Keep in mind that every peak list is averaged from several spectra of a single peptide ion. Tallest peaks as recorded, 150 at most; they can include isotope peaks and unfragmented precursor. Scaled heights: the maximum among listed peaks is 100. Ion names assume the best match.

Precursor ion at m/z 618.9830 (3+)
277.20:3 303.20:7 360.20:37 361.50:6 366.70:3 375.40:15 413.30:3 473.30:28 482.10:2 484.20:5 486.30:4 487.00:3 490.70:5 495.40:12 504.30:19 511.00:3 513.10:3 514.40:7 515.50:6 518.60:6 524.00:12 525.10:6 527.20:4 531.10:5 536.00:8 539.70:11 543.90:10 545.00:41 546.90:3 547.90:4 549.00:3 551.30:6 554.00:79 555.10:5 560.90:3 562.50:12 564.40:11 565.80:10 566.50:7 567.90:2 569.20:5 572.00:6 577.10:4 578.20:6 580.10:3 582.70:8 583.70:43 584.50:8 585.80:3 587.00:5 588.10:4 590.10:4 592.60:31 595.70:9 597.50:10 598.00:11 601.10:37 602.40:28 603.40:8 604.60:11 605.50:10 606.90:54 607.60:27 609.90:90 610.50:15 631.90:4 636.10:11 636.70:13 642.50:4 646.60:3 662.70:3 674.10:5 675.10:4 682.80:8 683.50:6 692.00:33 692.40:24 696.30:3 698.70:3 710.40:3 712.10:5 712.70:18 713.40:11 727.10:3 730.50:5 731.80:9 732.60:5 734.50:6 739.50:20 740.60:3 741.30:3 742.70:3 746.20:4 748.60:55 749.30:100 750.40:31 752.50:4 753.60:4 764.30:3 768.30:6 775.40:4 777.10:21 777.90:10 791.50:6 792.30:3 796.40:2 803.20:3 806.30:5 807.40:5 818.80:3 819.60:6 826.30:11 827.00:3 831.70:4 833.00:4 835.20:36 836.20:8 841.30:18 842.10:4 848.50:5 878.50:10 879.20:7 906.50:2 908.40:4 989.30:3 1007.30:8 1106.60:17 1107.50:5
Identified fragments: 303.20 [y2], 360.20 [y3], 473.30 [y4], 602.40 [y5], 749.30 [y6], 375.40 [y6(2+)], 848.50 [y7], 539.70 [y9(2+)], 583.70 [y10(2+)], 835.20 [y14(2+)], 878.50 [y15(2+)], 906.50 [b8], 1007.30 [b9], 504.30 [b9(2+)], 1106.60 [b10], 554.00 [b10(2+)], 692.00 [b12(2+)], 748.60 [b13(2+)], 777.10 [b14(2+)], 841.30 [b15(2+)], 495.40 [b9-H2O(2+)], 545.00 [b10-H2O(2+)], 682.80 [b12-H2O(2+)], 739.50 [b13-H2O(2+)], 603.40 [y5 iso1], 750.40 [y6 iso1], 1107.50 [b10 iso1]
Possible identities:
1. VSSYRPSETVFEIGQR	confident
Chemical formula: C81H127N23O27
Share of listed intensity explained: 46%
Bond coverage: 12 of 15
Residues whose order the peaks leave open: S3-P6

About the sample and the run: Sample source (organism): Schizosaccharomyces pombe. For these spectra the fragmentation method was CID. Fragment masses are of low resolution, good to about 0.5 m/z.